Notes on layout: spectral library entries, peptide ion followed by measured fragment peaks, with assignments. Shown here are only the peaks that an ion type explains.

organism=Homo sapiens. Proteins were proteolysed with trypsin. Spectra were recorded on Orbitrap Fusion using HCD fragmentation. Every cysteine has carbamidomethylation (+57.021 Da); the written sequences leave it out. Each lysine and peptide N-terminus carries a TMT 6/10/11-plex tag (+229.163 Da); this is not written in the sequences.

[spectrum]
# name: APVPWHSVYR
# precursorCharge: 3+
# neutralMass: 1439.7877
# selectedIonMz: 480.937
m/z, RA [%], Ion
110.071, 41.0, imm(H)
158.092, 2.7, y1-NH3
175.119, 11.2, y1
225.098, 3.1, int HS
230.170, 17.2, cleaved tag
256.144, 6.8, int PW-CO
273.212, 3.3, a1
284.139, 6.2, int PW
301.207, 32.5, b1
321.156, 6.6, y2-NH3
322.170, 5.7, y5-H2O²⁺
331.174, 18.1, y5²⁺
338.182, 2.8, y2
398.260, 10.1, b2
437.251, 7.8, y3
469.334, 18.8, a3
472.740, 8.3, y7²⁺
497.329, 100.0, b3
524.282, 52.9, y4
643.332, 4.1, y5-H2O
644.318, 4.0, y5-NH3
661.342, 55.4, y5
752.466, 17.4, a5
780.461, 20.3, b5
847.422, 19.7, y6
944.474, 14.0, y7
Reliability: 99%

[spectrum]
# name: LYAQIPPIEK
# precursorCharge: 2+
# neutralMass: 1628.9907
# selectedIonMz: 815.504
m/z, RA [%], Ion
230.170, 15.1, cleaved tag
315.259, 5.2, a1
343.254, 14.0, b1
363.167, 1.5, int YAQ
376.276, 10.2, y1
406.757, 3.3, y5²⁺
437.239, 1.6, int PPIE
478.324, 1.6, a2
505.318, 6.9, y2
506.318, 12.6, b2
549.360, 1.6, a3
577.355, 12.1, b3
618.404, 2.1, y3
677.418, 6.8, a4
705.413, 53.7, b4
715.455, 11.7, y4
790.503, 8.9, a5
806.994, 3.6, precursor-NH3²⁺
812.508, 100.0, y5
818.497, 43.5, b5
925.594, 8.5, y6
1036.629, 2.0, y7-NH3
1053.652, 2.4, y7
1124.688, 4.8, y8
1254.726, 1.2, b9
1255.734, 1.3, b9 isotope
1287.751, 5.0, y9
Reliability: 99%

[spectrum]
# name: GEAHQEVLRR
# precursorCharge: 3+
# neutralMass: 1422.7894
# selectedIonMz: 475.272
m/z, RA [%], Ion
101.071, 12.7, imm(Q)
110.071, 100.0, imm(H)
112.087, 16.2, imm(R-NH3)
175.119, 97.4, y1
230.170, 87.4, cleaved tag
272.190, 22.2, y4²⁺
312.669, 16.3, b4²⁺
376.699, 27.2, b5²⁺
400.739, 15.4, y6²⁺
416.234, 23.3, b2
441.219, 31.9, b6²⁺
459.277, 14.0, a3
469.267, 22.9, y7²⁺
469.597, 60.2, precursor-NH3³⁺
487.272, 70.6, b3
526.347, 12.4, y4-NH3
624.331, 39.6, b4
655.390, 19.2, y5-NH3
783.447, 22.0, y6-NH3
Reliability: 99%

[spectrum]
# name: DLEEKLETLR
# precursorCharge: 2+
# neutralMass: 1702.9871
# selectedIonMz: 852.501
m/z, RA [%], Ion
175.119, 37.2, y1
230.170, 67.3, cleaved tag
288.203, 7.6, y2
345.197, 27.6, b1
389.251, 23.1, y3
430.286, 4.7, a2
458.281, 6.2, b2
494.822, 6.2, y6²⁺
518.293, 5.4, y4
559.342, 11.4, y7²⁺
587.325, 14.3, b3
631.377, 6.6, y5
658.381, 15.5, b7²⁺
680.407, 78.6, y9²⁺
708.903, 9.6, b8²⁺
716.366, 12.9, b4
765.442, 11.9, b9²⁺
843.498, 38.1, precursor-H2O²⁺
843.992, 100.0, precursor-NH3²⁺
988.637, 10.7, y6
1073.629, 7.2, b5
1117.682, 11.9, y7
1186.715, 6.1, b6
1246.724, 9.3, y8
1315.756, 12.6, b7
1359.807, 18.6, y9
1416.800, 6.3, b8
Reliability: 99%

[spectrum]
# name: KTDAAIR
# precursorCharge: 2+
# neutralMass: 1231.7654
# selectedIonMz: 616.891
m/z, RA [%], Ion
112.087, 4.0, imm(R-NH3)
175.119, 49.0, y1
230.170, 45.0, cleaved tag
288.203, 4.2, y2
430.277, 100.0, y4
437.774, 4.8, b4²⁺
473.293, 15.8, b5²⁺
529.835, 13.5, b6²⁺
587.428, 8.5, b1
607.882, 17.3, precursor-H2O²⁺
608.379, 77.9, precursor-NH3²⁺
646.353, 5.5, y6
803.504, 99.8, b3
874.542, 4.4, b4
945.578, 23.1, b5
1030.666, 5.7, a6
1058.658, 22.4, b6
Reliability: 95%